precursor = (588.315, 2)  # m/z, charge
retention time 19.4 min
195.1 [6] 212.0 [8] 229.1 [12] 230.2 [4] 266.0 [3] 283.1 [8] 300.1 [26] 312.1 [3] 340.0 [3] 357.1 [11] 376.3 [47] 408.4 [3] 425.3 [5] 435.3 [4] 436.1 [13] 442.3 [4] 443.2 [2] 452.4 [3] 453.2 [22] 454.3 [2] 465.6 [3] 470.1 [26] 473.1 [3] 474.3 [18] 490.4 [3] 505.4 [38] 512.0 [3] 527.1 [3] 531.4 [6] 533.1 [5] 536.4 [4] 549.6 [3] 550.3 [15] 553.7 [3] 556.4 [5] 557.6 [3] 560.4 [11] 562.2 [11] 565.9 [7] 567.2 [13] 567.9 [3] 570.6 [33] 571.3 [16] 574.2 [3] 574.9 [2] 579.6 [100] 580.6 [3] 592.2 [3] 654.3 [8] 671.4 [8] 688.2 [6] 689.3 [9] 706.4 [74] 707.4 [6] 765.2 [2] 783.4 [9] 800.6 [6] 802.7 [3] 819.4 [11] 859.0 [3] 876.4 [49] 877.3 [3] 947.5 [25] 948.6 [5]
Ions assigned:
ion	m/z
b2-NH3	212.0
b2	229.1
b3-NH3	283.1
b3	300.1
b4	357.1
y1	376.3
b5-NH3	453.2
b5-NH3 isotope	454.3
b5	470.1
y7++	474.3
y2	505.4
y8++	531.4
b6-NH3	567.2
prec-H2O++	579.6
y3	592.2
b7-NH3	654.3
b7	671.4
y4-NH3	689.3
y4	706.4
y4 isotope	707.4
y5	819.4
y6	876.4
y6 isotope	877.3
y7	947.5
y7 isotope	948.6
Candidate sequences:
1. NNAGLNSEK[TMT6plex], probability 99%
Matched intensity: 71% | Source protein: Bleomycin hydrolase (Blmh, Q8R016) | Position in protein: 2-10

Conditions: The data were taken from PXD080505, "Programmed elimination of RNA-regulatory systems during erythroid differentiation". Species in the dataset: Homo sapiens and Mus musculus. Recorded for this sample: material: sorted blood reticulocytes; method: TMT multiplexed, SPS-MS3 with FAIMS; fraction: BPRP fraction 07. The protease here was trypsin. Fragmentation was carried out by CID. The fragment scans are low resolution (about ±0.5 m/z).